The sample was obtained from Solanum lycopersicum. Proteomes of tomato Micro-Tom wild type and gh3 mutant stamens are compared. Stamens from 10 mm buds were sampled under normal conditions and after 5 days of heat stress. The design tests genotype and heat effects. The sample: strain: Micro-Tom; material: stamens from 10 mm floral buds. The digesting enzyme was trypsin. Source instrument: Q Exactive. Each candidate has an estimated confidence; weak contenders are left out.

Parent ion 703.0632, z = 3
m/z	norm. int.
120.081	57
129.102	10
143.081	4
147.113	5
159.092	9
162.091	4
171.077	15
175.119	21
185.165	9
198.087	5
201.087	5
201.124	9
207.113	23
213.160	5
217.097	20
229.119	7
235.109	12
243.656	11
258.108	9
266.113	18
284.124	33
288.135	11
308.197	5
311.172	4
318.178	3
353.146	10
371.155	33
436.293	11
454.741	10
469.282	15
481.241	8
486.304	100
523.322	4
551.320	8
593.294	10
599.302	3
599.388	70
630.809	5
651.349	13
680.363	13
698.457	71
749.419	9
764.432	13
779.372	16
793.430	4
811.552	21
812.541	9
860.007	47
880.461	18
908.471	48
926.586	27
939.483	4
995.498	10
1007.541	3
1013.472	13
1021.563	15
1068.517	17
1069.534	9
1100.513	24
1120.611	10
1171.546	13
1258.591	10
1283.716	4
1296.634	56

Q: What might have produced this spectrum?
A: (+42.01)-ASTSPPLKDELDIVIPTIR - 99%

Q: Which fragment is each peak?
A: y4 486.304, y6 698.457, y5 599.388, b12 1296.634, y15 2+ 860.007, b3-H2O 284.124, b4-H2O 371.155, y1 175.119, b10 1068.517, y4-NH3 469.282, int PPLKDE 680.363, int PPLK 436.293, y4 2+ 243.656, int LD-CO 201.124, int IV-CO 185.165, int PPLKD 551.320, int LD 229.119, int IV 213.160, int PPL 308.197, b2 201.087, y11 1283.716, b9 939.483

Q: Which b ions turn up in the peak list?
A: b2, b9, b10 and b12.